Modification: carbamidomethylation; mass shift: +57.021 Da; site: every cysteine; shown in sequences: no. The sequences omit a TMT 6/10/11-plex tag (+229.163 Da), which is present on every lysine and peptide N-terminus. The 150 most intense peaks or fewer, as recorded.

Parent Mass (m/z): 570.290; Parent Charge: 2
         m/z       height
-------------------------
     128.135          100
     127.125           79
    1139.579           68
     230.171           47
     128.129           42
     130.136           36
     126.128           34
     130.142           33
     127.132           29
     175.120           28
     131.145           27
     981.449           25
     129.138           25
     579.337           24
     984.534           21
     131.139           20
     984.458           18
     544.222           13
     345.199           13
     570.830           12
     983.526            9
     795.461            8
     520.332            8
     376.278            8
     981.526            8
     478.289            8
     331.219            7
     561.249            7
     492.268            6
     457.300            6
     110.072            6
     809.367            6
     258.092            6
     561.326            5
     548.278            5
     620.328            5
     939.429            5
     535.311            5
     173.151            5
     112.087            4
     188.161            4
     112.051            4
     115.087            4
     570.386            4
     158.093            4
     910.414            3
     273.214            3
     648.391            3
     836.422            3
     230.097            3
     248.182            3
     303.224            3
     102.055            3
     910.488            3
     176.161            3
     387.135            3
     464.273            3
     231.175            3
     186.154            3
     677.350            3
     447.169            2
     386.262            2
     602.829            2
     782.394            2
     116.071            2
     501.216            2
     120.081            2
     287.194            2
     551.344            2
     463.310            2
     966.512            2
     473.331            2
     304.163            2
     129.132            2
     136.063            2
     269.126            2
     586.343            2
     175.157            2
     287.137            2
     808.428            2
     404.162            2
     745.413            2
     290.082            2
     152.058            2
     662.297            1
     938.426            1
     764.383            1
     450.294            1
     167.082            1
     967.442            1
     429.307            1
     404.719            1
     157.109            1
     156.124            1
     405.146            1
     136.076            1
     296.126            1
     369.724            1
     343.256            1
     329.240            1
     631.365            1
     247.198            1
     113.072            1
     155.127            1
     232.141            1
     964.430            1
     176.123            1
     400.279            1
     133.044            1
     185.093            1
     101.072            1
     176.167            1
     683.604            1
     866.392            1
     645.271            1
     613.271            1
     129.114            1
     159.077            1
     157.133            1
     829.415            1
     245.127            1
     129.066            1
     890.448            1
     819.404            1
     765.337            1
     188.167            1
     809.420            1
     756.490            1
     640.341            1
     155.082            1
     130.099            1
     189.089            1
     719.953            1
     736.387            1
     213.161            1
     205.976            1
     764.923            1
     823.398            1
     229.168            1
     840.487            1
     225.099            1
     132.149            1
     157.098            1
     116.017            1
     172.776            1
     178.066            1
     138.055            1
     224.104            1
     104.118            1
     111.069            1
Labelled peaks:
y1	175.120
y2	304.163
y4	561.249
y5	662.297
y6	809.367
b1	331.219
b2	478.289
b3	579.337
b5	836.422
y1-H2O	157.109
y1-NH3	158.093
y2-NH3	287.137
y3-NH3	447.169
y4-NH3	544.222
y5-NH3	645.271
b3-H2O	561.326
a1	303.224
a2	450.294
a3	551.344
a5	808.428
p	1139.579
PCE internal	387.135
E immonium	102.055
R-NH3 immonium	112.087
F immonium	120.081
R immonium	129.114
C(cam) immonium	133.044
cleaved tag	230.171
tag reporter	126.128
tag reporter	127.125
tag reporter	127.132
tag reporter	128.129
tag reporter	128.135
tag reporter	129.132
tag reporter	129.138
tag reporter	130.136
tag reporter	130.142
tag reporter	131.139
tag reporter	131.145
tag reporter isotope	132.149
y1 isotope	176.123
cleaved tag isotope	231.175
Proposed sequence: TFTPCER - high, 90%
PTMs: only the fixed ones | Formula: C46[13C]4H79N12[15N]O15S | Explained intensity: 69% | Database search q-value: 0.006 | Organism: Homo sapiens | Neutral mass: 1138.565 Da

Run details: The analysed material came from Homo sapiens. Experimental condition: material: esophageal biopsy; multiplexed: Barrett's esophagus, paired adjacent normal and non-Barrett's control biopsies. The protease used was trypsin. The data come from Q Exactive HF-X. The software merged each recognised isotope cluster into one peak at charge 1.